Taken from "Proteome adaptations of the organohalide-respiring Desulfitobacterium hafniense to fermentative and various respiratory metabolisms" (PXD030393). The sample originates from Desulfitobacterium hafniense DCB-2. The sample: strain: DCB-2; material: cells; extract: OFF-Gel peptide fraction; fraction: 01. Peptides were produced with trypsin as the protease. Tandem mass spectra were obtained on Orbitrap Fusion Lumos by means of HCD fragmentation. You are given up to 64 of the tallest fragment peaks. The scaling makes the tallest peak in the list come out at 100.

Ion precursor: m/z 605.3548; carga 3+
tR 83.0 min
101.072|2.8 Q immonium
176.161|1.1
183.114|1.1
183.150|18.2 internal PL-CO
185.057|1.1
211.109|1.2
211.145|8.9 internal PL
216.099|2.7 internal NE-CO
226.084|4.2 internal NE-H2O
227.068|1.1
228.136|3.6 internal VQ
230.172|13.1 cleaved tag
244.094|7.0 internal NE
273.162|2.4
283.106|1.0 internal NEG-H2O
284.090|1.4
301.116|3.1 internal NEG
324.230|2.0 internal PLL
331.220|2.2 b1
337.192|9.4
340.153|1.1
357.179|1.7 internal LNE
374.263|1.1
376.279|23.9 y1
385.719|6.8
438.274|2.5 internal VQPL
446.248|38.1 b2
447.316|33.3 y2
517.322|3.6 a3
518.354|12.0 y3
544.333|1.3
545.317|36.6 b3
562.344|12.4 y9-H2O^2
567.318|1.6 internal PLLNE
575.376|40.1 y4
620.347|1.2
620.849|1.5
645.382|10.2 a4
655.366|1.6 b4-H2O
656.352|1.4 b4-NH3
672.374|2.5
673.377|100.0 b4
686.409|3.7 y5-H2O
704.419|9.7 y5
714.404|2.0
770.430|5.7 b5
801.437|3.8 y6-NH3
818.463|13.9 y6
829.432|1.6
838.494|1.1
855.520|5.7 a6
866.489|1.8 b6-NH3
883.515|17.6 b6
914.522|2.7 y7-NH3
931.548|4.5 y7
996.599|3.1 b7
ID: [TMT6plex]-TDVQPLLNEGAAK[TMT6plex]
Conf.: firm
Not ruled out: none close
Modifications: a TMT 6/10/11-plex tag on the N-terminus and a TMT 6/10/11-plex tag on K13
Elemental formula: C74[13C]8H138N18[15N]2O25
Precursor error: +4.1 ppm
Matched intensity: 92%
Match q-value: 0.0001
Protein match: CoA-substrate-specific enzyme activase (Dhaf_2933, B8FYN3)
Location: 170-182
Neutral mass: 1813.043 Da
Order not fixed by the main ion series: none